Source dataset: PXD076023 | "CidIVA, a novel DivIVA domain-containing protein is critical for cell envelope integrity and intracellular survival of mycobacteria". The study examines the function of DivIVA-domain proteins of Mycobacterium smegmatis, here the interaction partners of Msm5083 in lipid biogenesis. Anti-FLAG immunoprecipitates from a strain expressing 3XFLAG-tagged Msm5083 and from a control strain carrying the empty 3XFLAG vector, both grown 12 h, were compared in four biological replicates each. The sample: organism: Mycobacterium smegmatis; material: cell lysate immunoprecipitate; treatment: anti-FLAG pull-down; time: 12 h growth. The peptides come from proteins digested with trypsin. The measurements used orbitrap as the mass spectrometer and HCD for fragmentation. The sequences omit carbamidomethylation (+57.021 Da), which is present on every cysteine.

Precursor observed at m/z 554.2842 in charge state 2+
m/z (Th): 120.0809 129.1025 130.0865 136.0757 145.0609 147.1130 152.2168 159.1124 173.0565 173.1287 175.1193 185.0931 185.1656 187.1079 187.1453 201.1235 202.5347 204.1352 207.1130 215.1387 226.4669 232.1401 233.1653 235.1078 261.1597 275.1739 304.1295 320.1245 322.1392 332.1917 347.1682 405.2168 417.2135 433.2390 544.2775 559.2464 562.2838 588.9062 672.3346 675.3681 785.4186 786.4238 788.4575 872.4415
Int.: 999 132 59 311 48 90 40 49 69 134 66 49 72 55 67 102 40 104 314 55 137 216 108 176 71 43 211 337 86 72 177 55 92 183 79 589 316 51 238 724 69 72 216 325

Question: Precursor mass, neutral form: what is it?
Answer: Result 1106.554 Da; calc: (m/z − 1.00728) × 2.

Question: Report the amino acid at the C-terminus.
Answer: Lysine, i.e. K.

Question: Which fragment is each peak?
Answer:
* 147.1130 = y1
* 204.1352 = y2
* 332.1917 = y3
* 433.2390 = y4
* 562.2838 = y5
* 675.3681 = y6
* 788.4575 = y7
* 173.0565 = b2
* 320.1245 = b3
* 129.1025 = y1-18
* 130.0865 = y1-17
* 187.1079 = y2-17
* 544.2775 = y5-18
* 145.0609 = a2
* 233.1653 = int. FL-28
* 261.1597 = int. FL
* 120.0809 = imm(F)

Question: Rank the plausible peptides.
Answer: GDFLLETQGK (confidence 0.90)
Likely co-fragmented peptide: AYSILPDDGR, 2+, precursor 553.78. Ions: y1 175.1193, y2 232.1401, b2 235.1078, b3 322.1392, y3 347.1682, y5 559.2464, y6 672.3346, y7 785.4186